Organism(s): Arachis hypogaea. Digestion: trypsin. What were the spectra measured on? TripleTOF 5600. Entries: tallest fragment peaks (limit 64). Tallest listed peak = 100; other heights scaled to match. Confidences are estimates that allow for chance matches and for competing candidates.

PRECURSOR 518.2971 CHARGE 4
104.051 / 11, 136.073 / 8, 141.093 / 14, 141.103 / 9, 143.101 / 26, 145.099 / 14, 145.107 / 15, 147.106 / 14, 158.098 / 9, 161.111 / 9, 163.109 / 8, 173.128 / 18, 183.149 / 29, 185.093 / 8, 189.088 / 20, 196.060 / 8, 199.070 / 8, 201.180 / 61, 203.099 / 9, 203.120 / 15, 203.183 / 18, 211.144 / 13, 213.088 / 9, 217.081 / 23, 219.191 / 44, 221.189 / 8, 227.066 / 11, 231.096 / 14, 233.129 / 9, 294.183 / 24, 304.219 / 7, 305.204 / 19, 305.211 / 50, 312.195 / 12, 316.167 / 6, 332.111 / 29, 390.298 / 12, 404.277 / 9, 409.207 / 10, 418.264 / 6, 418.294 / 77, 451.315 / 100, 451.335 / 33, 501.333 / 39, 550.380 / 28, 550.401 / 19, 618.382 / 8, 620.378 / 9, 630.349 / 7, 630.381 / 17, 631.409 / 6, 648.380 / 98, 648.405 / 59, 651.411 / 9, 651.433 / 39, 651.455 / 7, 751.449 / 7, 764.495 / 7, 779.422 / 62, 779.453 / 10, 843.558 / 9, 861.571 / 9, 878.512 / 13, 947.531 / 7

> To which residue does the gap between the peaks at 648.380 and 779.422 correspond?
The separation is 131.042, consistent with methionine (M) at residue mass 131.040.

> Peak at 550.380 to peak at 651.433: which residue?
Observed difference: 101.053. Matching residue: threonine (T). Residue mass: 101.048.

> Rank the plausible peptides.
[iTRAQ8plex]-ITEMVSEDPLTVK[iTRAQ8plex]
Certainty: 99%

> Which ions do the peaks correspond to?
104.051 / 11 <imm. M>, 136.073 / 8 <n/a>, 141.093 / 14 <n/a>, 141.103 / 9 <n/a>, 143.101 / 26 <n/a>, 145.099 / 14 <n/a>, 145.107 / 15 <n/a>, 147.106 / 14 <n/a>, 158.098 / 9 <n/a>, 161.111 / 9 <n/a>, 163.109 / 8 <n/a>, 173.128 / 18 <n/a>, 183.149 / 29 <n/a>, 185.093 / 8 <n/a>, 189.088 / 20 <n/a>, 196.060 / 8 <n/a>, 199.070 / 8 <n/a>, 201.180 / 61 <n/a>, 203.099 / 9 <n/a>, 203.120 / 15 <n/a>, 203.183 / 18 <n/a>, 211.144 / 13 <n/a>, 213.088 / 9 <n/a>, 217.081 / 23 <n/a>, 219.191 / 44 <n/a>, 221.189 / 8 <n/a>, 227.066 / 11 <n/a>, 231.096 / 14 <n/a>, 233.129 / 9 <n/a>, 294.183 / 24 <n/a>, 304.219 / 7 <n/a>, 305.204 / 19 <n/a>, 305.211 / 50 <whole tag>, 312.195 / 12 <n/a>, 316.167 / 6 <n/a>, 332.111 / 29 <n/a>, 390.298 / 12 <a1>, 404.277 / 9 <n/a>, 409.207 / 10 <n/a>, 418.264 / 6 <n/a>, 418.294 / 77 <b1>, 451.315 / 100 <y1>, 451.335 / 33 <n/a>, 501.333 / 39 <b2-H2O>, 550.380 / 28 <y2>, 550.401 / 19 <n/a>, 618.382 / 8 <n/a>, 620.378 / 9 <a3>, 630.349 / 7 <n/a>, 630.381 / 17 <b3-H2O>, 631.409 / 6 <n/a>, 648.380 / 98 <b3>, 648.405 / 59 <n/a>, 651.411 / 9 <n/a>, 651.433 / 39 <y3>, 651.455 / 7 <n/a>, 751.449 / 7 <n/a>, 764.495 / 7 <n/a>, 779.422 / 62 <b4>, 779.453 / 10 <n/a>, 843.558 / 9 <y5-H2O>, 861.571 / 9 <y5>, 878.512 / 13 <b5>, 947.531 / 7 <b6-H2O>

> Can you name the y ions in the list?
y1, y2, y3 and y5.

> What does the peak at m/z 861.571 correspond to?
The peak at m/z 861.571 is the ion y5, which here means the last 5 residues (PLTVK), charge 1+.

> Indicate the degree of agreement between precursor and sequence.
The mass error is +2.6 ppm, as the calculated m/z is 518.2958.